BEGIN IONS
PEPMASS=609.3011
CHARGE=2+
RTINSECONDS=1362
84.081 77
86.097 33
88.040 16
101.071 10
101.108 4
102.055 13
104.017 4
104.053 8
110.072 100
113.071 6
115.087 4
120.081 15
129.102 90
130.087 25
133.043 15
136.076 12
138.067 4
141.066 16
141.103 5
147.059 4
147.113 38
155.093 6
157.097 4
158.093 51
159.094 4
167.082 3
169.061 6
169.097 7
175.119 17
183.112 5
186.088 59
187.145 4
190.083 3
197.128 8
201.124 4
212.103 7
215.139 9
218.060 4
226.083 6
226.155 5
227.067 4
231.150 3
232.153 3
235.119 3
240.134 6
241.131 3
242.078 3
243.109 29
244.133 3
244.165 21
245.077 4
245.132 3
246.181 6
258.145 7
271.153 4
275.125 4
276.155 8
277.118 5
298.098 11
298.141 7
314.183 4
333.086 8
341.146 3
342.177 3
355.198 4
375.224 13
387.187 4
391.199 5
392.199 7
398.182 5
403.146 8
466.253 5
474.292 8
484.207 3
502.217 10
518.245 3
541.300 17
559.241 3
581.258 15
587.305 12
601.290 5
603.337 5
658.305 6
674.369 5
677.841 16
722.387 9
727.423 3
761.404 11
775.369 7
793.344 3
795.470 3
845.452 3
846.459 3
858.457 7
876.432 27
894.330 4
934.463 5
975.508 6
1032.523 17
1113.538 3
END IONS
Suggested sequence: NAGVDSAQ[Deamidated]VVEK
Est. probability: 0.99
Other possibilities: none
Mods: deamidation on Q8
Calculated monoisotopic mass: 1216.5935 Da
Error: -4.8 ppm
Intensity explained: 47%
Bond coverage: 10 of 11
Measured neutral mass: 1216.588 Da
Order not fixed by the main ion series: N1-A2
Matched peaks: K-NH3 immonium = 84.081; D immonium = 88.040; K immonium = 101.108; E immonium = 102.055; y1-H2O = 129.102; y1-NH3 = 130.087; y1 = 147.113; a2 = 158.093; b2-NH3 = 169.061; b2 = 186.088; b3-NH3 = 226.083; b3 = 243.109; y2-H2O = 258.145; y2 = 276.155; a4 = 314.183; b4 = 342.177; y3 = 375.224; int. SAQ[Deamidated]V = 387.187; int. DSAQ[Deamidated] = 403.146; y4 = 474.292; y5 = 603.337; y6 = 674.369; y7 = 761.404; y8 = 876.432; y9 = 975.508; y10 = 1032.523

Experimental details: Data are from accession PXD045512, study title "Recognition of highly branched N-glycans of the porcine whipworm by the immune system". The sample material stems from Trichuris suis. Protease used: trypsin. The mass spectrometer was Q Exactive.